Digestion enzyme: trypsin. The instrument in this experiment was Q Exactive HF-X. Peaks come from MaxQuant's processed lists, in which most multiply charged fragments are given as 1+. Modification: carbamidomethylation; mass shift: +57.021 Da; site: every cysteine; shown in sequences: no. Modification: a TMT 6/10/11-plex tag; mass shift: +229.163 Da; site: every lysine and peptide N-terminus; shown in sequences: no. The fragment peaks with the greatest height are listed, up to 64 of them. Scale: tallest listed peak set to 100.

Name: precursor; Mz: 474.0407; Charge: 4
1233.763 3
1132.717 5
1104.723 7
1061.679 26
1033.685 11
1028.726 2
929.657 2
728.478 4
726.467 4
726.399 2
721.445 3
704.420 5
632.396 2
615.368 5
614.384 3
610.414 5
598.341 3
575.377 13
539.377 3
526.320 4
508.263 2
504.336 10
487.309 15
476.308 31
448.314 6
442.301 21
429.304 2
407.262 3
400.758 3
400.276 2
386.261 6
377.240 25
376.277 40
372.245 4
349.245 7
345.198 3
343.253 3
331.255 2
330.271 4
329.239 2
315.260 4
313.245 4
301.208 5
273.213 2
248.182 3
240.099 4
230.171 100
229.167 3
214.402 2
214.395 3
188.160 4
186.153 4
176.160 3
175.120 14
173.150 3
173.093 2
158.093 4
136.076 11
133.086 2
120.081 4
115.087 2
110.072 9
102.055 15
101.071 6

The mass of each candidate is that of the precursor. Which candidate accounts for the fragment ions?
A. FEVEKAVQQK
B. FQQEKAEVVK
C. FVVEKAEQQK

Candidate C: FVVEKAEQQK. The b and y ions that match come to 4 for A, 2 for B and 9 for C.

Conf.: secure, 99%
Explained peaks:
101.071  immonium Q
102.055  immonium E
120.081  immonium F
230.171  whole tag
349.245  a_1
376.277  y_1
377.240  b_1
448.314  a_2
476.308  b_2
487.309  y_2-NH3
504.336  y_2
575.377  b_3
614.384  y_3-H2O
615.368  y_3-NH3
632.396  y_3
704.420  b_4
1033.685  a_5
1061.679  b_5
1104.723  a_6
1132.717  b_6